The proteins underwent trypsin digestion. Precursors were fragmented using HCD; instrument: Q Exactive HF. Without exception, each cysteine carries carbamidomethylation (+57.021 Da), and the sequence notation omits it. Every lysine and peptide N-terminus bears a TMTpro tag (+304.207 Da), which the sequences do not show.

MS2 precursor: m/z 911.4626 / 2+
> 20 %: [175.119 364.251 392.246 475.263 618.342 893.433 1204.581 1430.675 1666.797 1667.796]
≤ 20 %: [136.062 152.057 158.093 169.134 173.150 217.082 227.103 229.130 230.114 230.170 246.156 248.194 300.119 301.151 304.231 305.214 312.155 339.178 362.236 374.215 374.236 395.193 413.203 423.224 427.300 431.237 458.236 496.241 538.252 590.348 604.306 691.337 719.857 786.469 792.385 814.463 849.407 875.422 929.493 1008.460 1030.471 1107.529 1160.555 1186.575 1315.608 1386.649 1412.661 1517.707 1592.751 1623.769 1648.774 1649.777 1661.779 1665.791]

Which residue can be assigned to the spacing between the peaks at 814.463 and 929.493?
With a residue mass of 115.027, aspartate (D) matches the gap of 115.030.

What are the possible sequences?
SPEPVDTTSETQAR, firm, 99%

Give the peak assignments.
893.43 = y8 | 392.25 = b1 | 1204.58 = y11 | 1430.68 = y13 | 618.34 = b3 | 364.25 = a1 | 475.26 = y4 | 175.12 = y1 | 312.16 = PVD internal | 305.21 = tag ion | 590.35 = a3 | 1008.46 = y9 | 875.42 = y8-H2O | 691.34 = y6 | 814.46 = b5 | 929.49 = b6 | 792.39 = y7 | 1186.58 = y11-H2O | 227.10 = PE internal | 413.20 = PVDT internal | 158.09 = y1-NH3 | 1412.66 = y13-H2O | 604.31 = y5 | 230.11 = TQ internal | 458.24 = y4-NH3 | 229.13 = y2-NH3 | 246.16 = y2 | 786.47 = a5 | 301.15 = TQA internal | 374.22 = y3 | 538.25 = PEPVD internal | 1107.53 = y10 | 217.08 = DT internal | 423.22 = PEPV internal | 1315.61 = y12-H2O

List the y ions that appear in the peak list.
y1, y2, y3, y4, y5, y6, y7, y8, y9, y10, y11 and y13.

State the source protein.
Proliferation marker protein Ki-67 (Mki67, E9PVX6), residues 2545 to 2558.

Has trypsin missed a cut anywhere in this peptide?
There are none.